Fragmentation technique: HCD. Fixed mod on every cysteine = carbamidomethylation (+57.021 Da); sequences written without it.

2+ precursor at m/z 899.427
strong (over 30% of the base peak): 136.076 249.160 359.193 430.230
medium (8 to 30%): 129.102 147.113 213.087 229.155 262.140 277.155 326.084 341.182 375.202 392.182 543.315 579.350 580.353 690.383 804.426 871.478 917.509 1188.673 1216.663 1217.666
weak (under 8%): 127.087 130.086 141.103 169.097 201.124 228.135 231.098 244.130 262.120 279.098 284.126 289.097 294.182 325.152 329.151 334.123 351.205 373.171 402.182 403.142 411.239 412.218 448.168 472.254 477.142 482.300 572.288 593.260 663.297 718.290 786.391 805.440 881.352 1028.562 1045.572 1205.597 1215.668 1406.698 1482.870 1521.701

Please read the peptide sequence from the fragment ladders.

The precursor has m/z 899.427 and charge 2+, which gives a neutral mass of 1796.839 Da.

y ions: C-terminus first, starting mass water plus a proton (19.018):
y1 147.113: +128.095 = K
y2 262.140: +115.027 = D
y3 359.193: +97.053 = P
y4 430.230: +71.037 = A
y5 543.315: +113.085 = L/I
y6 690.383: +147.068 = F
y7 804.426: +114.043 = N
y8 917.509: +113.083 = L/I
y9 1045.572: +128.063 = Q
y10 1205.597: +160.025 = C(+57.02)
y 1521.701: +316.104 = an unassigned stretch
MH+ - last y ion: 276.15 = perhaps L/I + Y (order unknown)

b series (read from the N-terminus; start 1.007, a proton):
b2 277.155: +276.148 = perhaps L/I + Y (order unknown)
b3 392.182: +115.027 = D
b5 593.260: +201.078 = perhaps N + S (order unknown)
b7 881.352: +288.092 = perhaps C(+57.02) + Q (order unknown)

What the steps support is [276.148]D[201.078]CQLNFLAPDK; they leave the rest open. Read L as L or I.

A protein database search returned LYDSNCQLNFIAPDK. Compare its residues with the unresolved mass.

276.148 = LY (calculated 276.147)
201.078 = SN (calculated 201.075)
Peptide mass: 1796.840 Da (calculated).

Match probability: 0.99
Fragment assignments:
129.102  y1-H2O
130.086  y1-NH3
136.076  imm. Y
141.103  AP-CO internal
147.113  y1
169.097  AP internal
213.087  PD internal
228.135  LN internal
244.130  y2-H2O
249.160  a2
262.120  NF internal
262.140  y2
277.155  b2
279.098  YD internal
284.126  APD internal
289.097  CQ internal
341.182  y3-H2O
359.193  y3
375.202  LNF internal
392.182  b3
402.182  CQL internal
403.142  NCQ internal
412.218  y4-H2O
430.230  y4
477.142  DSNC internal
543.315  y5
593.260  b5
690.383  y6
804.426  y7
881.352  b7
917.509  y8
1045.572  y9
1205.597  y10
1521.701  y13